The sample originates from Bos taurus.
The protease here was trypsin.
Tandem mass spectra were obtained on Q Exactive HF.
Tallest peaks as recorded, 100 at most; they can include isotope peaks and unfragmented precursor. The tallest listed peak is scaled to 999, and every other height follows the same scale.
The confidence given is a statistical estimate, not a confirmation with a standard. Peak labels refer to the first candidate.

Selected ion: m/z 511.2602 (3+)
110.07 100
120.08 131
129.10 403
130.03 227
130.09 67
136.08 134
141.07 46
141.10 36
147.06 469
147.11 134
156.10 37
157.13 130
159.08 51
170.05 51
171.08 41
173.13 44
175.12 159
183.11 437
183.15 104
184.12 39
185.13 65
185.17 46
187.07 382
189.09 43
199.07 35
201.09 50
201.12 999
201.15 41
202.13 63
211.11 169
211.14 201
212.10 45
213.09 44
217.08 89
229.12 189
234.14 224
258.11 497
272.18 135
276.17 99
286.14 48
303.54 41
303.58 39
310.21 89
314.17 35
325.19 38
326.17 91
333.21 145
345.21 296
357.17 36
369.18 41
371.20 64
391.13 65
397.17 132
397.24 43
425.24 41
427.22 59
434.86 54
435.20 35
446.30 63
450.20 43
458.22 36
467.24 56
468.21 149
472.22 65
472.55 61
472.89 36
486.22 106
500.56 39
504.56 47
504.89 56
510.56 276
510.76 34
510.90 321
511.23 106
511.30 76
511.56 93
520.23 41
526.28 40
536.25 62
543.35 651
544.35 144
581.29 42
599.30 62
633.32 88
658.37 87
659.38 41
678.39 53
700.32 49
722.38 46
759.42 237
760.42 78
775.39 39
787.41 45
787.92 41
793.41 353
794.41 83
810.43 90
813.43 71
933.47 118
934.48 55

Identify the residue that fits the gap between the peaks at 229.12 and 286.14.
The interval measures 57.02 and matches glycine (G), residue mass 57.02.

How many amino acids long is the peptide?
The peptide is 14 residues long.

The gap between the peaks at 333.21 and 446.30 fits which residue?
With a residue mass of 113.08, leucine or isoleucine (L/I) matches the gap of 113.09.

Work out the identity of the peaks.
y1 +K = 147.11 | y2 +S = 234.14 | y3 +V = 333.21 | y4 +L = 446.30 | y5 +P = 543.35 | y5++ = 272.18 | y6 +D = 658.37 | y7 +T = 759.42 | y8 +C[+71.0371] = 933.47 | y8++ = 467.24 | b2 +EV = 229.12 | b3 +G = 286.14 | b5 +EA = 486.22 | b6 +L = 599.30 | y1-H2O = 129.10 | y1-NH3 = 130.09 | b2-H2O = 211.11 | b4-H2O = 397.17 | b5-H2O = 468.21 | b6-H2O = 581.29 | a2 = 201.12 | a5 = 458.22 | int GEA = 258.11 | int PLV = 310.21 | int EAL = 314.17 | int DPL = 326.17 | int VGEA = 357.17 | int C[+71.0371]TD = 391.13 | int PLVS = 397.24 | int DPLV = 425.24 | int TDPL = 427.22 | a2 M+1 = 202.13 | y5 M+1 = 544.35 | y6 M+1 = 659.38 | y7 M+1 = 760.42 | y8 M+1 = 934.48

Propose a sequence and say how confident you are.
#1 EVGEALC[+71.0371]TDPLVSK | 99%

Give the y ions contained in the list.
y1, y2, y3, y4, y5, y6, y7 and y8.

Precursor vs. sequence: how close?
m/z (calc) = 511.2606; error = -0.8 ppm.